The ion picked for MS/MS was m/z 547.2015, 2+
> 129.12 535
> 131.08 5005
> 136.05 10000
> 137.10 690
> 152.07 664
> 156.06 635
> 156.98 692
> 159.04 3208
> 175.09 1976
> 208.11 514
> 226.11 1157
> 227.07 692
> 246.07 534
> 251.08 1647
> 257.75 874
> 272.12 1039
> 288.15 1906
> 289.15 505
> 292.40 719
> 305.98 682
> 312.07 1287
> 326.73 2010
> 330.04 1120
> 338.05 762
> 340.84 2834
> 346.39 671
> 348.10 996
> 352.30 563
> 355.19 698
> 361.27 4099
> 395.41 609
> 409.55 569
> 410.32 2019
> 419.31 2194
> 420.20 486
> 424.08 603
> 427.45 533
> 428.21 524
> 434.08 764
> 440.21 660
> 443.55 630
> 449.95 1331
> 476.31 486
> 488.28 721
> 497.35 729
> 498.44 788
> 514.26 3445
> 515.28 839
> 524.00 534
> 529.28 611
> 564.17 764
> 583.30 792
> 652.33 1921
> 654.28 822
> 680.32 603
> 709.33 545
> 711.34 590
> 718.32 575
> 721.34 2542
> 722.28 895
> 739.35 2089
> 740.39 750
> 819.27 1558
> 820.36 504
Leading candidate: SASS[+79.9663]S[+79.9663]PEIR [75%]; or SAS[+79.9663]SS[+79.9663]PEIR [20%]
Protein's organism: Mus musculus
Matched peaks under the best match: 175.09: y1, 288.15: y2, 514.26: y4, 257.75: y4++, 159.04: b2, 246.07: b3, 156.98: y1-H2O, 583.30: y5-H3PO4, 419.31: y7-H3PO4++, 131.08: a2, 515.28: y4 iso1

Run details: The sample material stems from Mus musculus. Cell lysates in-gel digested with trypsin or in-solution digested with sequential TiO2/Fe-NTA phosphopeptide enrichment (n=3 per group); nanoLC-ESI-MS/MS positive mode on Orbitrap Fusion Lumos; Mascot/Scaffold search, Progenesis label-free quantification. The sample: material: endothelial cells; extract: phosphopeptide enrichment, TiO2. Acquired on Orbitrap Fusion Lumos. Fragment m/z values are accurate only to about 0.5.